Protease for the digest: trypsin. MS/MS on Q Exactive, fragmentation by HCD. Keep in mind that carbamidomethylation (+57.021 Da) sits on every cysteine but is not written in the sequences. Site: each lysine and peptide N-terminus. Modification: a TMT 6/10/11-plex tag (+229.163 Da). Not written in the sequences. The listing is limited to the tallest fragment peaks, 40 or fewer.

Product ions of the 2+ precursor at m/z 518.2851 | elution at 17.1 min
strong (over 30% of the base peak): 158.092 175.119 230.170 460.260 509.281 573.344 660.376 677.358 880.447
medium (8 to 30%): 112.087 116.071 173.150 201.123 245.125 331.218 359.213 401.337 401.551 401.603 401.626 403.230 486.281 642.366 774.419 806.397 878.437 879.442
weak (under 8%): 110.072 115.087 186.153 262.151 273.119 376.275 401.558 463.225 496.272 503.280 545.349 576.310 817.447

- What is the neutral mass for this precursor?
  Computed: 1034.556 Da. Method: (m/z − 1.00728) × 2.

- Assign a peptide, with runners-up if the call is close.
  1. ETISNSR (confidence 99%)

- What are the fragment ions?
  112.087 [immonium R-NH3]; 158.092 [y1-NH3]; 175.119 [y1]; 201.123 [IS internal]; 230.170 [whole tag]; 245.125 [y2-NH3]; 262.151 [y2]; 331.218 [a1]; 359.213 [b1]; 460.260 [b2]; 463.225 [y4]; 509.281 [prec-H2O^2]; 545.349 [a3]; 573.344 [b3]; 576.310 [y5]; 642.366 [b4-H2O]; 660.376 [b4]; 677.358 [y6]; 774.419 [b5]